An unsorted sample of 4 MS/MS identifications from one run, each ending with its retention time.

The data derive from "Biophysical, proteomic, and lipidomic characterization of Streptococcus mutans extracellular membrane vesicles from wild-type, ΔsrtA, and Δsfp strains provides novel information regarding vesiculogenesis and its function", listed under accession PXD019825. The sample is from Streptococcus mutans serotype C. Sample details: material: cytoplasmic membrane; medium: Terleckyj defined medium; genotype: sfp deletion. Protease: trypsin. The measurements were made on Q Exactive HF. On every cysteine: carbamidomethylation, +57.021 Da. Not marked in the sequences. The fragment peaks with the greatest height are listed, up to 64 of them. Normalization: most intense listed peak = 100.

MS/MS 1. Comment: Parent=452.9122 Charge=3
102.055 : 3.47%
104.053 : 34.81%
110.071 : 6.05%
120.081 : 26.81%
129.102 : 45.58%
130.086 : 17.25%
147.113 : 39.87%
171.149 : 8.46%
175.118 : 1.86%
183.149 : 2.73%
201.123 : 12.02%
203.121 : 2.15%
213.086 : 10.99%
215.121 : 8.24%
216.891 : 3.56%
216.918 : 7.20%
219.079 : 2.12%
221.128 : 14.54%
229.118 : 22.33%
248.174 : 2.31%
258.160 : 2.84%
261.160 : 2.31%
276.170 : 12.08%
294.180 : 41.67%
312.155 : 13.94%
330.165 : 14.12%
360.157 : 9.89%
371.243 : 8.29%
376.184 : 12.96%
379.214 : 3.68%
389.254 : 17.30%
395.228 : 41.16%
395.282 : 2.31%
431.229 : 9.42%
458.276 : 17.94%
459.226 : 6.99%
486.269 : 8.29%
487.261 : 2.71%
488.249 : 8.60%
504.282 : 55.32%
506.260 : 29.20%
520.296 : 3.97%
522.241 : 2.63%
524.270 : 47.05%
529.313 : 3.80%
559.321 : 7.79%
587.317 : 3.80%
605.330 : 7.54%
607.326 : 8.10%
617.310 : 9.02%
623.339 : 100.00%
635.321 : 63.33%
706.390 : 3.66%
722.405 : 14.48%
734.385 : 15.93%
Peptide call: KFLDMVVETFK
Assignment confidence: 99%
Peak annotations: Imm-E = 102.055, Imm-M = 104.053, Imm-F = 120.081, y1-H2O = 129.102, y1-NH3 = 130.086, y1 = 147.113, int LD-CO = 201.123, int LD = 229.118, a2 = 248.174, b2-H2O = 258.160, int FL = 261.160, b2 = 276.170, y2 = 294.180, int VET-H2O = 312.155, int VET = 330.165, int LDM = 360.157, b3-H2O = 371.243, int FLD = 376.184, b3 = 389.254, y3 = 395.228, int LDMV = 459.226, b4-H2O = 486.269, b4 = 504.282, y4-H2O = 506.260, y4 = 524.270, y5-H2O = 605.330, a5 = 607.326, b5-H2O = 617.310, y5 = 623.339, b5 = 635.321, a6 = 706.390, y6 = 722.405, b6 = 734.385
tR = 87.3 min

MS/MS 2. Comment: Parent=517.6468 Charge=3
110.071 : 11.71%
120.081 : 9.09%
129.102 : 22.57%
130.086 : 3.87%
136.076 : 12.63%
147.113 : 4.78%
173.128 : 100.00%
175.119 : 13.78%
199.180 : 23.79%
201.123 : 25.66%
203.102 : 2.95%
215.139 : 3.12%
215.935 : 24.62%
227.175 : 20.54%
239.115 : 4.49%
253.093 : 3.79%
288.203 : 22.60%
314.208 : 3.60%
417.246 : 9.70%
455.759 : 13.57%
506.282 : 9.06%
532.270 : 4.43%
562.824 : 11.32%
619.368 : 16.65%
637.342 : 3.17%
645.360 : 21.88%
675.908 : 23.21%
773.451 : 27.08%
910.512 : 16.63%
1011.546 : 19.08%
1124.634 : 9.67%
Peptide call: SIILITHKLDEIR
Assignment confidence: 99%
Peak annotations: Imm-H = 110.071, a2 = 173.128, y1 = 175.119, int II-CO = 199.180, b2 = 201.123, int IT = 215.139, int II = 227.175, int TH = 239.115, y2 = 288.203, b3 = 314.208, y3 = 417.246, y7²⁺ = 455.759, y8²⁺ = 506.282, y4 = 532.270, y9²⁺ = 562.824, y10²⁺ = 619.368, y5 = 645.360, y11²⁺ = 675.908, y6 = 773.451, y7 = 910.512, y9 = 1124.634
tR = 56.2 min

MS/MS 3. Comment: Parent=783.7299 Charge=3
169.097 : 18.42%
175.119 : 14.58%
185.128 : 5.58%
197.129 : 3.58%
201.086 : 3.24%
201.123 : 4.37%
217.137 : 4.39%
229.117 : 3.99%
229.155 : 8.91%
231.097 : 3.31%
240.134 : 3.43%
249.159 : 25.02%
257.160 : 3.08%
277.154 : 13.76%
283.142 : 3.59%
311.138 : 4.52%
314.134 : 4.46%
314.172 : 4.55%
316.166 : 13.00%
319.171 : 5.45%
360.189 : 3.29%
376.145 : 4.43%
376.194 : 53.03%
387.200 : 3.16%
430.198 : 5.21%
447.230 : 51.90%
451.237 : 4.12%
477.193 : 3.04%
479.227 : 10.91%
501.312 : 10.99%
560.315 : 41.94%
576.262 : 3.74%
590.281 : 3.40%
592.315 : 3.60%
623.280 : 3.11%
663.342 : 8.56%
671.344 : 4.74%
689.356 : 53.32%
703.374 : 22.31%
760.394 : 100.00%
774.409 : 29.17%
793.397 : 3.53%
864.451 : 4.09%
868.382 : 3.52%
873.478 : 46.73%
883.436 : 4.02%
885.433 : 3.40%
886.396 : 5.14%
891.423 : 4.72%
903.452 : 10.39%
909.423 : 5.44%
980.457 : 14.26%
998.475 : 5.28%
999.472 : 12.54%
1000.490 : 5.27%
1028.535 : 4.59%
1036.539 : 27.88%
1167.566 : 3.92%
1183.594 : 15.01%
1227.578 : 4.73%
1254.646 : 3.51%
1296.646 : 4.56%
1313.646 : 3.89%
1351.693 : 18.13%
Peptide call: IYTETVGYAPAFYIAEIAGGSR
Assignment confidence: 99%
Peak annotations: int AP = 169.097, y1 = 175.119, int IA = 185.128, int AE = 201.086, int TV = 201.123, int TE = 231.097, int APA = 240.134, a2 = 249.159, b2 = 277.154, int FY-CO = 283.142, int FY = 311.138, int IAE = 314.172, int PAF = 316.166, y3 = 319.171, b3-H2O = 360.189, y4 = 376.194, int APAF = 387.200, y5 = 447.230, int PAFY = 479.227, y6 = 560.315, b5-H2O = 590.281, int PAFYI = 592.315, y7-H2O = 671.344, y7 = 689.356, y8 = 760.394, y15²⁺ = 793.397, y9 = 873.478, b9 = 998.475, y10 = 1036.539, y12 = 1254.646, b12 = 1313.646, y13 = 1351.693
tR = 121.2 min

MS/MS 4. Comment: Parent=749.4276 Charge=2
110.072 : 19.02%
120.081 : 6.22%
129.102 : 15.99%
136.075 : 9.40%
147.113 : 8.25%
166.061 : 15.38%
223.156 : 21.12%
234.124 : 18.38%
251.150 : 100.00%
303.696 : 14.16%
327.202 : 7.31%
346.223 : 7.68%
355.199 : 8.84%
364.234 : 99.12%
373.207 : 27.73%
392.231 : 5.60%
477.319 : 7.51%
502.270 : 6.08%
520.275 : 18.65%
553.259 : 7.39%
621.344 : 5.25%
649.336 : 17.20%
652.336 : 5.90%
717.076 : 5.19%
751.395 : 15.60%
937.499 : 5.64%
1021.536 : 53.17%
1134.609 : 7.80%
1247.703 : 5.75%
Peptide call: LHLIPSGIFFPEK
Assignment confidence: 99%
Peak annotations: Imm-H = 110.072, Imm-F = 120.081, y1-H2O = 129.102, y1 = 147.113, a2 = 223.156, b2 = 251.150, b3-H2O = 346.223, y3-H2O = 355.199, b3 = 364.234, y3 = 373.207, b4 = 477.319, y4-H2O = 502.270, y4 = 520.275, y5-H2O = 649.336, y9 = 1021.536, y10 = 1134.609, y11 = 1247.703
tR = 89.1 min